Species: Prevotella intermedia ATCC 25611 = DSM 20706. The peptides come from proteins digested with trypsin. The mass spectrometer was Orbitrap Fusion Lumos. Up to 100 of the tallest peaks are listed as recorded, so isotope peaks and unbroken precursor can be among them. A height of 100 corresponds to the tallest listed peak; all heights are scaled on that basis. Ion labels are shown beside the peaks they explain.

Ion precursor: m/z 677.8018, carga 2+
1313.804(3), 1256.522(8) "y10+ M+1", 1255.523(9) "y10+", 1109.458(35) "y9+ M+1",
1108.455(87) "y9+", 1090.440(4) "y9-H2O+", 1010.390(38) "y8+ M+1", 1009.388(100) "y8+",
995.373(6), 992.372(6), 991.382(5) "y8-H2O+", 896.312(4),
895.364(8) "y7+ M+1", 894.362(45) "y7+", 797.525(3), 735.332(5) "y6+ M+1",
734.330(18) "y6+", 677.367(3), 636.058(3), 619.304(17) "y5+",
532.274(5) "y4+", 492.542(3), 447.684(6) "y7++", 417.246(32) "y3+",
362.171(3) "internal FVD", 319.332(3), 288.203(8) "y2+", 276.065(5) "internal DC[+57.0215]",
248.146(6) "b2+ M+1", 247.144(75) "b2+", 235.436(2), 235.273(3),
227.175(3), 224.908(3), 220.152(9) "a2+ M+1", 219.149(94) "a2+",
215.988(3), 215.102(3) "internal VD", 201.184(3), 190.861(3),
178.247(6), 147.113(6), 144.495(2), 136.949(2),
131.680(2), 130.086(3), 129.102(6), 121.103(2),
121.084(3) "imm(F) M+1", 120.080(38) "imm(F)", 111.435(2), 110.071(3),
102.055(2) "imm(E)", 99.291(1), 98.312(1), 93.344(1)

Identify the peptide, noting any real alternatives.
VFVDC[+57.0215]DSDERL
Est. probability: 0.99

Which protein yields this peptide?
Uridine kinase (udk, A0A2G9IEV2), residues 129 to 139.

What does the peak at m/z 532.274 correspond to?
m/z 532.274 is y4+: the last 4 residues (DERL), charge 1+.

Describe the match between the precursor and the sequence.
Calculation gives m/z 677.8008, hence an error of +1.5 ppm.